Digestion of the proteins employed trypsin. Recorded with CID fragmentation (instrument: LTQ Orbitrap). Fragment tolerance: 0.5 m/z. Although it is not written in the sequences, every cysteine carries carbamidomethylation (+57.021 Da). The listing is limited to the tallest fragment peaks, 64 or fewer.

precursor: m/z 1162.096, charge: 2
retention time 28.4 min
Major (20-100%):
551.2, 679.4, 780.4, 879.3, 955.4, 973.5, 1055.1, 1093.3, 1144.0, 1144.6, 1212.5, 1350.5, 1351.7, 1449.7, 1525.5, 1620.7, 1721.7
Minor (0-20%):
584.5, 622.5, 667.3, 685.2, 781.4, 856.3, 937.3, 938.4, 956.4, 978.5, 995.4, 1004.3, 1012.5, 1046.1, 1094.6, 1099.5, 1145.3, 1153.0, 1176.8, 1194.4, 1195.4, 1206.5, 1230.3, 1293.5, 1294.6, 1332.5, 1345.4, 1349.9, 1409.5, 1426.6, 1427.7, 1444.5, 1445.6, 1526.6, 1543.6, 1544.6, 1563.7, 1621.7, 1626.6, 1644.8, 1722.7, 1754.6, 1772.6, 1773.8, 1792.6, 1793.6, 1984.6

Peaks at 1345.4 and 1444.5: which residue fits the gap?
They sit 99.1 apart, and that matches valine (V) (residue mass 99.1).

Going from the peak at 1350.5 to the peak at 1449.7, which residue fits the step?
The separation is 99.2, consistent with valine (V) at residue mass 99.1.

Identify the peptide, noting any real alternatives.
TLTGSAATGNVGSIDVVTGATESSK (prob. 99%)

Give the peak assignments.
551.2 -> y5; 679.4 -> y7; 685.2 -> b8-H2O; 780.4 -> y8; 781.4 -> y8 isotope; 856.3 -> b10-H2O; 879.3 -> y9; 955.4 -> b11-H2O; 973.5 -> b11; 978.5 -> y10; 995.4 -> y22-H2O++; 1004.3 -> y22++; 1012.5 -> b12-H2O; 1046.1 -> y23-H2O++; 1055.1 -> y23++; 1093.3 -> y11; 1099.5 -> b13-H2O; 1153.0 -> precursor-H2O++; 1206.5 -> y12; 1212.5 -> b14-H2O; 1230.3 -> b14; 1293.5 -> y13; 1294.6 -> y13 isotope; 1332.5 -> y14-H2O; 1345.4 -> b15; 1350.5 -> y14; 1426.6 -> b16-H2O; 1444.5 -> b16; 1445.6 -> b16 isotope; 1449.7 -> y15; 1543.6 -> b17; 1544.6 -> b17 isotope; 1563.7 -> y16; 1620.7 -> y17; 1621.7 -> y17 isotope; 1644.8 -> b18; 1721.7 -> y18; 1722.7 -> y18 isotope; 1772.6 -> b20; 1792.6 -> y19; 1793.6 -> y19 isotope

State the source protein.
Lipoprotein, FMN-binding protein (lp_1070, F9UMN8), residues 132 to 156.

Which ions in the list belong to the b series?
b11, b14, b15, b16, b17, b18 and b20.

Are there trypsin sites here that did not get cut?
No.